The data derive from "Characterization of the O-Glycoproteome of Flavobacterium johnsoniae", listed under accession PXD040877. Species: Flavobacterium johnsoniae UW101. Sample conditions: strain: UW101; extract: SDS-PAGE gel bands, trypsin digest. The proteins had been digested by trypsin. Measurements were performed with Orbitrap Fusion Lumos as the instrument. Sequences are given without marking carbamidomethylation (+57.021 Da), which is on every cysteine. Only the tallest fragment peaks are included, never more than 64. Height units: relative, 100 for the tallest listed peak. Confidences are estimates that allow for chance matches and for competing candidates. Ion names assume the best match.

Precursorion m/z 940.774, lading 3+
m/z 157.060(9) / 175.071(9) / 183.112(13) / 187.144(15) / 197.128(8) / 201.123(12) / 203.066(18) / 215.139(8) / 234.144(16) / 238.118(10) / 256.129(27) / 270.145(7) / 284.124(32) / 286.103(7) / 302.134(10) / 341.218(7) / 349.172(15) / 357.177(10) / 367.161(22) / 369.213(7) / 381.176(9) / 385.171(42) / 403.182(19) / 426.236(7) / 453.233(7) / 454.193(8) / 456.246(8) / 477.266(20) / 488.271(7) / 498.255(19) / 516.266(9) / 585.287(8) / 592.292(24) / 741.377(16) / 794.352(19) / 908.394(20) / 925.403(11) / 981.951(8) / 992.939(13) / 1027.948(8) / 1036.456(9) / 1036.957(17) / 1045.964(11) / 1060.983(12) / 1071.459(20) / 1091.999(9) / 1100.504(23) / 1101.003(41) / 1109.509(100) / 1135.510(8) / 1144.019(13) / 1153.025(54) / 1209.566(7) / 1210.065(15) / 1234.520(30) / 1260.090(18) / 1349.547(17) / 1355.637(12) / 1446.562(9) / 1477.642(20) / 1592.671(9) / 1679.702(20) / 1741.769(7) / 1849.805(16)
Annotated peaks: 175.07 a2 | 183.11 internal VT-H2O | 187.14 internal TL-CO | 197.13 internal TL-H2O | 201.12 internal VT | 203.07 b2 | 215.14 internal TL | 234.14 y2 | 238.12 internal PGT-H2O | 256.13 internal PGT | 284.12 b3-H2O | 302.13 b3 | 349.17 y3 | 369.21 internal PGTL | 385.17 b4-H2O | 403.18 b4 | 426.24 internal PGTLG | 477.27 y4 | 488.27 a5 | 498.26 b5-H2O | 516.27 b5 | 585.29 b6-H2O | 592.29 y5 | 794.35 y7 | 908.39 y8 | 925.40 y16++ | 981.95 y17++ | 1060.98 y19++ | 1071.46 y9 | 1100.50 y20-H2O++ | 1101.00 y20-NH3++ | 1109.51 y20++ | 1144.02 y21-H2O++ | 1153.03 y21++ | 1209.57 y22++ | 1210.07 y22++ M+1 | 1234.52 y10 | 1260.09 y23++ | 1349.55 y11 | 1477.64 y12 | 1592.67 y13 | 1679.70 y14 | 1849.81 y16
Best hit: N(+0.98)SVTLSPGTLGLSDKDYYNSDDKDSK
Confidence in the match: near certain
Runners-up: none
Chemical formula: C119H186N30O49
Monoisotopic mass: 2819.2985 Da
Explained intensity: 80%
Backbone bonds with an ion: 20 of 25
Stretches of unproven order: N1-S2, G8-T9, G11-L12, S20-D21, S25-K26